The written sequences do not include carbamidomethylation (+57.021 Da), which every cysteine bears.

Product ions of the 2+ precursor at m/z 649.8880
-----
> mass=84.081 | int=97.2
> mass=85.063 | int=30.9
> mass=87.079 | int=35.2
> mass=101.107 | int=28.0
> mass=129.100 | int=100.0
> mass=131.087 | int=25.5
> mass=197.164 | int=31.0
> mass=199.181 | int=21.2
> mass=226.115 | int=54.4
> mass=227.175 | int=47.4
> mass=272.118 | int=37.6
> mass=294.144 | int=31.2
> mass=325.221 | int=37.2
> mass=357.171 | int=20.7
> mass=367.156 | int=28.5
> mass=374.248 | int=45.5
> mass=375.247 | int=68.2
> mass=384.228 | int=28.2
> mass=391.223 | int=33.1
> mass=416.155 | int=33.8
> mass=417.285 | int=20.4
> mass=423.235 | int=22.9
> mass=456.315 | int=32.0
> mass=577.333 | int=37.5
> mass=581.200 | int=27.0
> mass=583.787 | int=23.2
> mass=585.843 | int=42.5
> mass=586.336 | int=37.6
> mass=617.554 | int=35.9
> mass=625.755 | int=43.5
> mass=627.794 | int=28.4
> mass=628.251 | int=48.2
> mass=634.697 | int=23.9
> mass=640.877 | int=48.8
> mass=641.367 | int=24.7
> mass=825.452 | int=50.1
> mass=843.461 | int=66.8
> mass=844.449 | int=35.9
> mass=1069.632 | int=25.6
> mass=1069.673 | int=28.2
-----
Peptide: KTLLPQLDKDK (0.90)
Formula: C58H103N15O18 | Calculated mass: 1297.7606 Da | Mass error: +0.7 ppm | Share of listed intensity explained: 32% | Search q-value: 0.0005 | Order taken from the database: P5-K11
Annotation: Imm-K-NH3 84.081 | y7 843.461 | y7-H2O 825.452 | precursor-H2O 2+ 640.877 | y10 2+ 585.843 | y10-NH3 2+ 577.333 | b3-H2O 325.221 | b4 456.315 | a1 101.107 | y9 1069.632 | precursor-NH3 2+ 641.367

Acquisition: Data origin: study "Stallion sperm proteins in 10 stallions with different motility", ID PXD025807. The specimen is from Equus caballus. Conditions of this sample: material: spermatozoa; method: reversed-phase UHPLC, positive ESI, Q-TOF, auto MS/MS, label-free. Protease used: trypsin. Fragmentation technique: CID.